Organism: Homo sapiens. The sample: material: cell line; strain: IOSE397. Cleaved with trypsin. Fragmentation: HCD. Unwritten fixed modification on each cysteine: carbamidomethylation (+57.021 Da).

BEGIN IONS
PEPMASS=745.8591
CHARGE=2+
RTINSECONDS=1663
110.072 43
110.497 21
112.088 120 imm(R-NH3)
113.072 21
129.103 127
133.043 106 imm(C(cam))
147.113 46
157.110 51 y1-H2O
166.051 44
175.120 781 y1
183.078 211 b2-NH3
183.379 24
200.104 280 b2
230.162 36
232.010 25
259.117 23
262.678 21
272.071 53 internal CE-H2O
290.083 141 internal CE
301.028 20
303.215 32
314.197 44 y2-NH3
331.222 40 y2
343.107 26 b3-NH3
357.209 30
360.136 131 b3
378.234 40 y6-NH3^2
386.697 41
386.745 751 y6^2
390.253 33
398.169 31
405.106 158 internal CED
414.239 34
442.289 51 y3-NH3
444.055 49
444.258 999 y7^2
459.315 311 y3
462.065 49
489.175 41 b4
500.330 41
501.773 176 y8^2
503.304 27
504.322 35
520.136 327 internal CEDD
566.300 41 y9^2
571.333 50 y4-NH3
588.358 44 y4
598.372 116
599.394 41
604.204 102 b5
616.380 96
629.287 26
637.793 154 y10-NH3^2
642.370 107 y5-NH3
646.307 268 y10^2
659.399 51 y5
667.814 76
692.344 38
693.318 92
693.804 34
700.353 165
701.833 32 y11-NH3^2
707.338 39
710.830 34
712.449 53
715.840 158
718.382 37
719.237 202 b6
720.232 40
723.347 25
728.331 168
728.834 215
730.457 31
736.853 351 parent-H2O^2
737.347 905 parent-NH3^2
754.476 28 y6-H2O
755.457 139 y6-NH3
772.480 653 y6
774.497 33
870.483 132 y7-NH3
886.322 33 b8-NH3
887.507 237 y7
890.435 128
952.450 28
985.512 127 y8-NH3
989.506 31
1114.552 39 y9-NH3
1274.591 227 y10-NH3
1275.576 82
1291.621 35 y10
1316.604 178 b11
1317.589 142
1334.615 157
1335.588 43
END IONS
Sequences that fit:
* AQCEDDLAEKRR (99%)
Modifications: only the fixed ones
Elemental formula: C58H99N21O23S
Calculated monoisotopic mass: 1489.6943 Da
Mass error: +6.2 ppm
Matched intensity: 75%
From protein: Aspartyl/asparaginyl beta-hydroxylase (ASPH, Q12797)
Position in protein: 382-393
Species: Homo sapiens
Observed mass: 1489.704 Da